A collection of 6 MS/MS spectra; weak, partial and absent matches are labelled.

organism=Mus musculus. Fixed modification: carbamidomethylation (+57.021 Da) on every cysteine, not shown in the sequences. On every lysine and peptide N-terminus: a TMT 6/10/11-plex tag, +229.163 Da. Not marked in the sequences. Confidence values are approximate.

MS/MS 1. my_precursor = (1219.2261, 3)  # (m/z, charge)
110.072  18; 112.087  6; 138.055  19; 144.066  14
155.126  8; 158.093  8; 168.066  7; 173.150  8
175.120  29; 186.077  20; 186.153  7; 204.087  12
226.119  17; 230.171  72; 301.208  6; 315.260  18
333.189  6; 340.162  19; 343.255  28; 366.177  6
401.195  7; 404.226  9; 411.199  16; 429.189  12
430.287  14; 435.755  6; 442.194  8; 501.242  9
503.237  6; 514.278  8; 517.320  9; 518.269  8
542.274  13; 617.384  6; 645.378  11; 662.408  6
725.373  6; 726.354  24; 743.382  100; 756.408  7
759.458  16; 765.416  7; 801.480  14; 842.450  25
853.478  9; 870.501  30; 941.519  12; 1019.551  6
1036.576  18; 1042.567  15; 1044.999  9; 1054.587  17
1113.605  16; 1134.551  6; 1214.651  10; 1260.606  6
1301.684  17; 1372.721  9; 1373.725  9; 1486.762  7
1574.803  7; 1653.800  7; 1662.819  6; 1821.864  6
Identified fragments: 110.072 is Imm-H | 112.087 is Imm-R-NH3 | 158.093 is y1-NH3 | 175.120 is y1 | 226.119 is int PQ | 230.171 is cleaved tag | 315.260 is a1 | 333.189 is y3 | 340.162 is int PQN | 343.255 is b1 | 366.177 is int PGPN | 404.226 is y4 | 411.199 is int PQNA | 430.287 is b2 | 435.755 is b6-H3PO4 2+ | 501.242 is y5-NH3 | 503.237 is int PGPNH | 517.320 is b3 | 518.269 is y5 | 617.384 is a4 | 645.378 is b4 | 725.373 is y7-H2O | 726.354 is y7-NH3 | 743.382 is y7 | 801.480 is b5 | 842.450 is y8 | 870.501 is b6-H3PO4 | 941.519 is y9 | 1042.567 is y10 | 1113.605 is y11 | 1134.551 is b8-H3PO4 | 1214.651 is y12 | 1301.684 is y13 | 1372.721 is y14 | 1373.725 is y14 M+1 | 1486.762 is y15
Sequence: LSSQRS[+79.9663]PS[+79.9663]PGPNHTCSSNASTATVVPQNASAR
Match confidence: 0.30
Alternatives: LSSQRS[+79.9663]PSPGPNHTCSS[+79.9663]NASTATVVPQNASAR [0.30]; LSSQRS[+79.9663]PSPGPNHTCS[+79.9663]SNASTATVVPQNASAR [0.20]; LSSQRS[+79.9663]PSPGPNHT[+79.9663]CSSNASTATVVPQNASAR [0.15]

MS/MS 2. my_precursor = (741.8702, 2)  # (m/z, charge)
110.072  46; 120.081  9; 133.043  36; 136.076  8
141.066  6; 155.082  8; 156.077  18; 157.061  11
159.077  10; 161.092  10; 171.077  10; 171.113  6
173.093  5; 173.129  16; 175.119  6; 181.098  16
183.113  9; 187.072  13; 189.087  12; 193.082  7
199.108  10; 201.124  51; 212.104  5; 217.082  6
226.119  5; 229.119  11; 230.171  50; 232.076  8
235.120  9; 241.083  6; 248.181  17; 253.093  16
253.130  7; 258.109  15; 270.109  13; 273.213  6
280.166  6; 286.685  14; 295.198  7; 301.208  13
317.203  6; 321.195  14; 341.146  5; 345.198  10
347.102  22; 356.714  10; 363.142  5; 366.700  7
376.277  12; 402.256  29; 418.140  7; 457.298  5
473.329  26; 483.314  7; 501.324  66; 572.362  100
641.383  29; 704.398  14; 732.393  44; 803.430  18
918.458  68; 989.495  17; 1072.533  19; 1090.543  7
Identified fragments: 133.043 is Imm-C(cam) | 193.082 is y2 | 230.171 is cleaved tag | 258.109 is int AN[+0.9840]A | 273.213 is a1 | 301.208 is b1 | 347.102 is int CAN[+0.9840] | 402.256 is b2 | 418.140 is int ACAN[+0.9840] | 473.329 is a3 | 483.314 is b3-H2O | 501.324 is b3 | 572.362 is b4 | 704.398 is a5 | 732.393 is b5 | 803.430 is b6 | 918.458 is b7 | 989.495 is b8 | 1072.533 is b9-H2O | 1090.543 is b9
Sequence: ATVACAN[+0.9840]ATVTSS
Match confidence: 0.99
Modifications: deamidation on N7 | Formula: C57[13C]4H104N15[15N]O24S

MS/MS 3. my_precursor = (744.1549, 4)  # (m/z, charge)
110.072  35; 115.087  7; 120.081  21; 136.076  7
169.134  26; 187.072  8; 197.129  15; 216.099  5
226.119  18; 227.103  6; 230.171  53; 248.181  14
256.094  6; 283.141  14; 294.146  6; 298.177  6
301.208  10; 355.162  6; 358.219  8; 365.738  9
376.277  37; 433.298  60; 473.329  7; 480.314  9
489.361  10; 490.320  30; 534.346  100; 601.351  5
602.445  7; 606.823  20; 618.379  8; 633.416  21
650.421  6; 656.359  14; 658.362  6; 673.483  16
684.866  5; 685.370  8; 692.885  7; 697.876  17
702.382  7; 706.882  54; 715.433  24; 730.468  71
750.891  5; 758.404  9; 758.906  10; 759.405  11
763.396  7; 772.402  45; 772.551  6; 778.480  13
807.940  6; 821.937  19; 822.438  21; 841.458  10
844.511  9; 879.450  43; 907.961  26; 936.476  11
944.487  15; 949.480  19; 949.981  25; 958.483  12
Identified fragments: 169.134 is int PV-CO | 197.129 is int PV | 216.099 is int TN | 226.119 is int PQ | 230.171 is cleaved tag | 298.177 is int PVT | 301.208 is b1 | 355.162 is int PQE | 365.738 is y5 2+ | 376.277 is y1 | 433.298 is y2 | 534.346 is y3 | 606.823 is b9 2+ | 633.416 is y4 | 656.359 is b10 2+ | 697.876 is b11-H2O 2+ | 702.382 is b5 | 706.882 is b11 2+ | 730.468 is y5 | 763.396 is b12-H2O 2+ | 772.402 is b12 2+ | 821.937 is b13 2+ | 822.438 is b13 2+ M+1 | 841.458 is b6-NH3 | 844.511 is y6 | 879.450 is b14 2+ | 907.961 is b15 2+ | 949.480 is b16-H2O 2+ | 949.981 is b16-H2O 2+ M+1 | 958.483 is b16 2+
Sequence: AACAVRPQEVTMVN[+0.9840]GTLTNPVTGK
Match confidence: 0.90
Modifications: deamidation on N14 | Formula: C121[13C]8H219N33[15N]2O40S2

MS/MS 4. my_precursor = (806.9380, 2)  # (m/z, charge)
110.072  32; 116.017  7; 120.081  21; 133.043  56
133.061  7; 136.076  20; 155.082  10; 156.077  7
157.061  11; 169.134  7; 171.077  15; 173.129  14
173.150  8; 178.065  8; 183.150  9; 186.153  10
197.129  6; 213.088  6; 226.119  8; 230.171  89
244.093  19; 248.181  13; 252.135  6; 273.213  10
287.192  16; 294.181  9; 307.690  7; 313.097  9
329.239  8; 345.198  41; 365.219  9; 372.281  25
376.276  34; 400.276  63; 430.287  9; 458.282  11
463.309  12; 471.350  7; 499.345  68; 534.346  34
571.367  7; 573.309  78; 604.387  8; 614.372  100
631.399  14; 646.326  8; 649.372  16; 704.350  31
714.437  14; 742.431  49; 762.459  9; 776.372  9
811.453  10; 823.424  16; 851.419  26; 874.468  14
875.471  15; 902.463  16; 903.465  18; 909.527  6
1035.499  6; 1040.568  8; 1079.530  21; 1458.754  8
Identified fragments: 120.081 is Imm-F | 230.171 is cleaved tag | 345.198 is b1 | 376.276 is y1 | 430.287 is a2 | 458.282 is b2 | 463.309 is y2 | 534.346 is y3 | 573.309 is b3 | 649.372 is y4 | 704.350 is b4 | 762.459 is y5 | 823.424 is a5 | 851.419 is b5 | 909.527 is y6 | 1040.568 is y7 | 1079.530 is b7
Sequence: DLDMFIN[+0.9840]ASK
Match confidence: 0.99
Modifications: deamidation on N7 | Formula: C66[13C]8H119N13[15N]2O22S

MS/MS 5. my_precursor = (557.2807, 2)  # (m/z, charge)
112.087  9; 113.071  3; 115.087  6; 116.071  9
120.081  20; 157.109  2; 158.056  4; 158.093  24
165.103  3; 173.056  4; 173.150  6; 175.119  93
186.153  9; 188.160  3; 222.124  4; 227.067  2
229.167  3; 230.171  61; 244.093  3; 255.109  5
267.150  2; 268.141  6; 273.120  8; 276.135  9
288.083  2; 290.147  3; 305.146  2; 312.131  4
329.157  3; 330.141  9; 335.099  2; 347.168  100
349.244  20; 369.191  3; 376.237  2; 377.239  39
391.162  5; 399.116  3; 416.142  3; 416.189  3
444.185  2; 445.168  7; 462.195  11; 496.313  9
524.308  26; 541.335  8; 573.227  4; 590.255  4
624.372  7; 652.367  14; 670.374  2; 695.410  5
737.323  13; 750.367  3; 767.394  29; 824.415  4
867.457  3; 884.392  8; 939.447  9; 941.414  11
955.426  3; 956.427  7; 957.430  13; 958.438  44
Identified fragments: 112.087 is Imm-R-NH3 | 120.081 is Imm-F | 157.109 is y1-H2O | 158.093 is y1-NH3 | 173.056 is int N[+0.9840]G | 175.119 is y1 | 230.171 is cleaved tag | 244.093 is int QN[+0.9840] | 273.120 is y2-NH3 | 276.135 is int FQ | 288.083 is int N[+0.9840]GN[+0.9840] | 290.147 is y2 | 329.157 is y3-H2O | 330.141 is y3-NH3 | 347.168 is y3 | 349.244 is a1 | 377.239 is b1 | 391.162 is int FQN[+0.9840] | 416.142 is int QN[+0.9840]GN[+0.9840] | 444.185 is y4-H2O | 445.168 is y4-NH3 | 462.195 is y4 | 496.313 is a2 | 524.308 is b2 | 573.227 is y5-NH3 | 590.255 is y5 | 624.372 is a3 | 652.367 is b3 | 737.323 is y6 | 750.367 is b4-NH3 | 767.394 is b4 | 824.415 is b5 | 939.447 is b6
Sequence: FFQN[+0.9840]GN[+0.9840]R
Match confidence: 0.99
Modifications: deamidation on N4 and deamidation on N6 | Formula: C47[13C]4H73N12[15N]O15

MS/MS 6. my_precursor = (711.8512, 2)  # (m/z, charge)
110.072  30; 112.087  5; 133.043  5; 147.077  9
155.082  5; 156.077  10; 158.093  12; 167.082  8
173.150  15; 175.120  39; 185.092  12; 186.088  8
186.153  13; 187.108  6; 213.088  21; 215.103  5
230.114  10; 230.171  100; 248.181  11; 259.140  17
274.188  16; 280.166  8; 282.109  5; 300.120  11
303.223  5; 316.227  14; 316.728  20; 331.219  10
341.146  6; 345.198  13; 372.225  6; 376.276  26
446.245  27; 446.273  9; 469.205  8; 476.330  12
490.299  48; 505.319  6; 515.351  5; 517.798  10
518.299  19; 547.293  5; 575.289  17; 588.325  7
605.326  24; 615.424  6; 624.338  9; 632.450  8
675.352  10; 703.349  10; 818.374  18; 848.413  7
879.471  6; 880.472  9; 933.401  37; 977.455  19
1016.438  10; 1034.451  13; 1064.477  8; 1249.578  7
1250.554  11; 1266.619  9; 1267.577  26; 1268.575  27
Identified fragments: 112.087 is Imm-R-NH3 | 158.093 is y1-NH3 | 175.120 is y1 | 230.171 is cleaved tag | 259.140 is y2-NH3 | 303.223 is a1 | 331.219 is b1 | 372.225 is y3-NH3 | 446.245 is b2 | 490.299 is y4 | 547.293 is a3 | 575.289 is b3 | 605.326 is y5 | 675.352 is a4 | 703.349 is b4 | 818.374 is b5 | 848.413 is y7 | 933.401 is b6 | 977.455 is y8 | 1016.438 is b7-H2O | 1034.451 is b7
Sequence: TDEQN[+0.9840]DTLTR
Match confidence: 0.98
Modifications: deamidation on N5 | Formula: C54[13C]4H96N15[15N]O25